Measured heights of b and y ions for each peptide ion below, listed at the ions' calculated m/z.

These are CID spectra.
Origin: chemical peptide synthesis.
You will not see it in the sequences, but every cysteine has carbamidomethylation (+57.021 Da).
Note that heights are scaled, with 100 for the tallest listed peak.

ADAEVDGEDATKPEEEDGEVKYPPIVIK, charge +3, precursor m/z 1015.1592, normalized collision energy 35
921.480	100 y16^2
1279.629	74 y23^2
666.455	64 y6
829.518	52 y7
1222.116	52 y22^2
985.528	46 y17^2
621.876	45 y11^2
1129.083	44 y20^2
1071.570	39 y19^2
957.613	38 y8
1056.682	30 y9
1329.163	30 y24^2
1393.685	30 y25^2
1392.640	28 b26^2
1189.511	26 b22^2
973.375	20 b10
994.398	20 b19^2
1202.517	20 b12
1242.746	20 y11
1036.052	19 y18^2
929.877	18 b18^2
1801.725	17 b17
902.337	16 b9
679.390	15 y12^2
787.310	15 b8
1074.422	15 b11
1193.605	15 y21^2
1185.724	13 y10
601.246	12 b6
1286.564	12 b24^2
808.432	11 y14^2
486.219	9 b5
1343.106	9 b25^2
387.151	8 b4
528.844	8 y9^2
743.911	7 y13^2
1043.932	7 b20^2
1357.773	7 y12
1841.953	7 y16
359.265	6 y3
569.402	6 y5
872.954	6 y15^2
901.366	6 b17^2
1299.570	6 b13
1486.815	6 y13
479.310	4 y8^2
1107.980	4 b21^2
1557.655	4 b15
1686.698	4 b16
415.263	3 y7^2
650.289	3 b13^2
658.268	3 b7
714.810	3 b14^2
843.852	3 b16^2
1428.613	3 b14
1615.858	3 y14
1987.789	3 b19
472.349	2 y4
593.366	2 y10^2
1449.182	2 b27^2

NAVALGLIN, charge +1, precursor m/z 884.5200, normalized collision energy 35
752.466	100 b8
639.382	44 b7
600.372	15 y6
526.298	9 b6
699.440	9 y7
529.334	7 y5
469.277	5 b5
770.477	3 y8
285.156	1 b3

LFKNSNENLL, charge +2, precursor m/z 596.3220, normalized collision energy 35
530.775	100 b9^2
931.484	44 y8
947.458	22 b8
833.415	18 b7
803.389	16 y7
474.233	14 b8^2
539.780	11 y9^2
704.373	11 b6
261.160	10 b2
245.186	8 y2
689.346	7 y6
359.229	6 y3
1060.542	6 b9
389.255	5 b3
488.271	5 y4
503.298	5 b4
590.330	4 b5
1078.553	3 y9
466.246	2 y8^2

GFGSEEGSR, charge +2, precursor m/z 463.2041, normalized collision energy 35
721.311	100 y7
205.097	26 b2
448.215	23 y4
577.258	23 y5
319.172	17 y3
664.290	15 y6
262.151	10 y2
349.151	10 b4
361.159	9 y7^2
434.693	7 y8^2
607.236	5 b6
478.193	4 b5
175.119	3 y1
289.132	1 y5^2
751.289	1 b8

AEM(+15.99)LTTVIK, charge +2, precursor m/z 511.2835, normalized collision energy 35
821.480	100 y7
411.244	65 y7^2
674.445	55 y6
561.361	40 y5
460.313	23 y4
201.087	21 b2
348.122	20 b3
875.454	18 b8
461.206	17 b4
562.254	17 b5
475.765	12 y8^2
260.197	9 y2
359.265	6 y3
762.370	6 b7
147.113	3 y1
663.302	2 b6

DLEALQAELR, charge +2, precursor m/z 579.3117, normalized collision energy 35
616.341	100 y5
542.282	70 b5
488.283	68 y4
800.462	68 y7
729.425	64 y6
929.505	42 y8
429.198	40 b4
417.246	35 y3
465.256	35 y8^2
670.341	32 b6
288.203	27 y2
741.378	27 b7
229.118	26 b2
870.420	26 b8
358.161	25 b3
983.504	22 b9
175.119	6 y1
521.798	3 y9^2

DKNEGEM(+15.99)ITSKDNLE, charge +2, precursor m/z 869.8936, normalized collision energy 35
796.367	100 b14^2
812.380	87 y14^2
806.389	67 y7
705.341	47 y6
1252.573	33 y11
739.825	32 b13^2
933.398	31 b8
919.473	27 y8
820.314	26 b7
1034.446	24 b9
673.279	23 b6
1066.509	23 y9
618.309	21 y5
1364.600	21 b12
1249.573	20 b11
1495.658	15 y13
682.804	14 b12^2
1121.478	14 b10
487.215	11 b4
1381.615	10 y12
358.172	6 b3
691.311	6 y12^2
1195.551	6 y10
375.187	5 y3
748.333	5 y13^2
1478.643	5 b13
625.290	4 b11^2
261.145	3 y2
490.214	3 y4
544.236	3 b5
598.279	1 y10^2

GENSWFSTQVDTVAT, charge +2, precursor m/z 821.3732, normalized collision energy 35
921.452	100 y9
721.294	82 b6
1068.521	64 y10
733.373	55 y7
574.226	50 b5
1136.501	45 b10
1451.644	41 b13
909.374	27 b8
1037.432	27 b9
605.314	23 y6
506.246	18 y5
834.420	18 y8
388.146	14 b4
808.326	14 b7
1251.528	14 b11
1352.575	14 b12
1254.600	9 y11
391.219	5 y4

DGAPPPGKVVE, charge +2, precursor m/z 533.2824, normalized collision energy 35
411.740	100 y8^2
822.472	9 y8
459.756	7 b10^2
918.504	6 b10
725.419	5 y7
244.093	3 b3
819.436	3 b9
341.146	2 b4
475.769	2 y10^2
247.129	1 y2
363.213	1 y7^2

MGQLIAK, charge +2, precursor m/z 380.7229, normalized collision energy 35
629.398	100 y6
572.377	19 y5
444.318	12 y4
218.150	10 y2
189.069	6 b2
317.128	6 b3
331.234	6 y3
543.296	6 b5
614.333	6 b6
147.113	4 y1
430.212	4 b4
286.692	1 y5^2